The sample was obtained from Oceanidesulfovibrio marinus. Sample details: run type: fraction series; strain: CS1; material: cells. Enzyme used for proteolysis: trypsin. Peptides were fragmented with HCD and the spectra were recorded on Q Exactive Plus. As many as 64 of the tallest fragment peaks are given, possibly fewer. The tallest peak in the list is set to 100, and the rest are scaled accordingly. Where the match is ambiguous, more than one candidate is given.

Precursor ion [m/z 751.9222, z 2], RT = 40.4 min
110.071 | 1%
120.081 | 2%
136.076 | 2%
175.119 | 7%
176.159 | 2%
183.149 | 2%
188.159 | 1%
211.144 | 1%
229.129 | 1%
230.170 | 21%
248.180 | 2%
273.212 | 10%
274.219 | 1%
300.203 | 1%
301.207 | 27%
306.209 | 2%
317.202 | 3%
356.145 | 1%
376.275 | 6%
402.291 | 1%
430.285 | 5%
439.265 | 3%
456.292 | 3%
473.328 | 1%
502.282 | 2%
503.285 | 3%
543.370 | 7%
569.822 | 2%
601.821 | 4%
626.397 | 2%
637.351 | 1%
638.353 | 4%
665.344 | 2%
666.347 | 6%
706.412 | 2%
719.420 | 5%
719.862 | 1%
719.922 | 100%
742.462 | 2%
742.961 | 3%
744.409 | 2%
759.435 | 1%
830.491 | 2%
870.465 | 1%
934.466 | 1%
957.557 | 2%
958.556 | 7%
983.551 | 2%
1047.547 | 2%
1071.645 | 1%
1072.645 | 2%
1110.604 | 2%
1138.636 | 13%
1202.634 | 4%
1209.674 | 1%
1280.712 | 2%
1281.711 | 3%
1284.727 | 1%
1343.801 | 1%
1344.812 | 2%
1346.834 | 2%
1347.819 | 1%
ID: [+229.1629]-APM[+15.9949]GAGFGLPIAR 99%
Modified residues: a TMT 6/10/11-plex tag on the N-terminus and oxidation on M3 | Monoisotopic mass: 1501.8278 Da | Precursor mass error: +1.4 ppm | Explained intensity: 67% | Bonds covered: 6 of 12 | Neutral mass: 1501.830 Da
Ions assigned:
110.071 | 1% n/a
120.081 | 2% immonium F
136.076 | 2% n/a
175.119 | 7% y1
176.159 | 2% n/a
183.149 | 2% n/a
188.159 | 1% n/a
211.144 | 1% n/a
229.129 | 1% y2-17
230.170 | 21% tag ion
248.180 | 2% n/a
273.212 | 10% a1
274.219 | 1% n/a
300.203 | 1% n/a
301.207 | 27% b1
306.209 | 2% n/a
317.202 | 3% n/a
356.145 | 1% n/a
376.275 | 6% n/a
402.291 | 1% n/a
430.285 | 5% n/a
439.265 | 3% y4-17
456.292 | 3% y4
473.328 | 1% n/a
502.282 | 2% n/a
503.285 | 3% n/a
543.370 | 7% n/a
569.822 | 2% y12-64^2+
601.821 | 4% y12^2+
626.397 | 2% y6
637.351 | 1% n/a
638.353 | 4% n/a
665.344 | 2% n/a
666.347 | 6% n/a
706.412 | 2% n/a
719.420 | 5% n/a
719.862 | 1% n/a
719.922 | 100% precursor-64^2+
742.462 | 2% n/a
742.961 | 3% n/a
744.409 | 2% n/a
759.435 | 1% n/a
830.491 | 2% y8
870.465 | 1% b8-64
934.466 | 1% b8
957.557 | 2% n/a
958.556 | 7% n/a
983.551 | 2% b9-64
1047.547 | 2% b9
1071.645 | 1% n/a
1072.645 | 2% n/a
1110.604 | 2% n/a
1138.636 | 13% y12-64
1202.634 | 4% y12
1209.674 | 1% n/a
1280.712 | 2% n/a
1281.711 | 3% n/a
1284.727 | 1% n/a
1343.801 | 1% n/a
1344.812 | 2% n/a
1346.834 | 2% n/a
1347.819 | 1% n/a